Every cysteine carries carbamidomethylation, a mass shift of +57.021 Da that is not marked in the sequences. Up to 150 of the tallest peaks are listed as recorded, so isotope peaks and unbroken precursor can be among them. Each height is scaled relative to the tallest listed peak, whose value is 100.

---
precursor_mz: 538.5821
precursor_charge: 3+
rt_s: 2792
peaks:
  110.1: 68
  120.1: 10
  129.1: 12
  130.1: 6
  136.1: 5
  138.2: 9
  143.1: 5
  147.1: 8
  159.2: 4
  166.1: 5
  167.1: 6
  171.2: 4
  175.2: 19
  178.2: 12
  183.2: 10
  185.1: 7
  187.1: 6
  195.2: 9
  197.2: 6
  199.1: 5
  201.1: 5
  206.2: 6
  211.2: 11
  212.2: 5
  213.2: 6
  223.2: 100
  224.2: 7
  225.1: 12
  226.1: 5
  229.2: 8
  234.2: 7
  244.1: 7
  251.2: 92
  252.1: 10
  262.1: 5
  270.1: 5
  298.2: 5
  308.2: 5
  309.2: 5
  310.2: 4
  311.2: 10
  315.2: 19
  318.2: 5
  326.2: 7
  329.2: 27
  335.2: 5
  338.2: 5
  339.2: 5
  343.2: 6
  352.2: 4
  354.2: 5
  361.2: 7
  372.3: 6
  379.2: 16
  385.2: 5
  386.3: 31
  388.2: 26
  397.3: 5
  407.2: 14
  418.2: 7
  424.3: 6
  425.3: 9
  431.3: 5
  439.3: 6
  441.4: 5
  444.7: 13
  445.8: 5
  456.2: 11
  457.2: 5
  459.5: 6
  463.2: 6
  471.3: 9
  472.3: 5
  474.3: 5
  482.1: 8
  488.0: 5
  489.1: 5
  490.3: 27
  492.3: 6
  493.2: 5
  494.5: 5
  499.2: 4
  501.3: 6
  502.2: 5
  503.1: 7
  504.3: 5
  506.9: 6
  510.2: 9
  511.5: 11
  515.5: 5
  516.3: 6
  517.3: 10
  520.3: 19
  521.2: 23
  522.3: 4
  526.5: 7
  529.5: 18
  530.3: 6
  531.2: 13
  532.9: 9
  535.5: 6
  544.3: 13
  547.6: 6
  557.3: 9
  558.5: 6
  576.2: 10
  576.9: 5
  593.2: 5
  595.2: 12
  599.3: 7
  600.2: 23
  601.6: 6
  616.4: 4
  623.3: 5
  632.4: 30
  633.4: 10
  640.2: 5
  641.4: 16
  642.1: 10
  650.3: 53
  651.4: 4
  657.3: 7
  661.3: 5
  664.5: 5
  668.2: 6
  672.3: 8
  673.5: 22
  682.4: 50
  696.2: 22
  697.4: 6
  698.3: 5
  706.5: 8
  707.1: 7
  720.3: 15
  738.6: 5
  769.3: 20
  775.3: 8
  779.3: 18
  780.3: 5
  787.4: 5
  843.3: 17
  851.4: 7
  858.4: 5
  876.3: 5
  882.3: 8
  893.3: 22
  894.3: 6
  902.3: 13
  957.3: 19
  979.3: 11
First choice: HLPDGHNFTLM(+15.99)CR [very strong, 99%]
Mods: oxidation on M11
Formula: C68H104N22O20S2
Precursor mass error: +0.4 ppm
Explained intensity: 33%
Bonds covered: 10 of 12
Residues the ladder does not order: H1-L2, P3-D4
Assignments: y1+ at 175.2, y2+ at 335.2, y3+ at 482.1, y4+ at 595.2, y5+ at 696.2, y6+ at 843.3, y7+ at 957.3, y9++ at 576.2, y11++ at 682.4, b2+ at 251.2, b4+ at 463.2, b5+ at 520.3, b6+ at 657.3, b6++ at 329.2, b7++ at 386.3, b9++ at 510.2, b12++ at 720.3, a2+ at 223.2, H immonium at 110.1, F immonium at 120.1, y5+ iso1 at 697.4

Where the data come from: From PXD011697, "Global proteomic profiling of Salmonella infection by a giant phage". Sample from Salmonella phage SPN3US. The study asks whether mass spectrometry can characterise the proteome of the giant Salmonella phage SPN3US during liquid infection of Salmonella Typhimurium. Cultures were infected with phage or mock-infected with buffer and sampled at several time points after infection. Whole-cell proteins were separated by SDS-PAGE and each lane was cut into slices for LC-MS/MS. Sample conditions: material: cells; medium: M9CA medium with glucose. The protease here was trypsin. MS instrument: Orbitrap Fusion Lumos. Fragment tolerance: 0.5 m/z.